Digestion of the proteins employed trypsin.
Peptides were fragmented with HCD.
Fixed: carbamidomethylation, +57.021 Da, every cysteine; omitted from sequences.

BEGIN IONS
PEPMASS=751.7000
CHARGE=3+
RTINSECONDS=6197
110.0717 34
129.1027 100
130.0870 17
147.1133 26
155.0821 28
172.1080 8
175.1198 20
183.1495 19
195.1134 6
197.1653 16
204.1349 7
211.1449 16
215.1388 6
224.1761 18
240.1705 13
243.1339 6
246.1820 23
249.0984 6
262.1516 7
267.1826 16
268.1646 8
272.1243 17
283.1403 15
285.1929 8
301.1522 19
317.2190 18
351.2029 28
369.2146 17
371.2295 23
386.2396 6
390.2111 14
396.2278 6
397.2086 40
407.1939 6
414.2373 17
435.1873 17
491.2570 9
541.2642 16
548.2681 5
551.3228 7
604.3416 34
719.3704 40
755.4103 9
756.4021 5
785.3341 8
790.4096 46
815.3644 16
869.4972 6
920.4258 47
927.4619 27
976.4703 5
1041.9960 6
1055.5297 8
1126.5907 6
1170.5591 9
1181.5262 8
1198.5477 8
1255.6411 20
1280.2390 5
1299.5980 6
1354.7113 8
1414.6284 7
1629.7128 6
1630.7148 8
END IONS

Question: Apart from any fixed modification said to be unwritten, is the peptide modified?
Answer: Yes, this peptide has carbamylation on the N-terminus.

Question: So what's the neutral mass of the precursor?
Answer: 2252.078 Da [(m/z − 1.00728) × 3].

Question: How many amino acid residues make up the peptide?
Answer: Residue count: 19.

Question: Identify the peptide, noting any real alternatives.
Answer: [+43.0058]-KLEPLSQDEDQHADLTQSR (99%)

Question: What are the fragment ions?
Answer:
imm H 110.0717
b1 172.1080
y1 175.1198
internal PL-CO 183.1495
internal PL 211.1449
internal LT 215.1388
internal LE 243.1339
y2 262.1516
b2-H2O 267.1826
b2-NH3 268.1646
b2 285.1929
a3 386.2396
y3 390.2111
b3-H2O 396.2278
b3-NH3 397.2086
b3 414.2373
y4 491.2570
internal PLSQD 541.2642
y5 604.3416
y6 719.3704
y7 790.4096
y14(2+) 815.3644
y16(2+) 920.4258
y8 927.4619
y9 1055.5297
y10 1170.5591
b10-NH3 1181.5262
b10 1198.5477
y11 1299.5980
y12 1414.6284
y14 1629.7128
y14 13C 1630.7148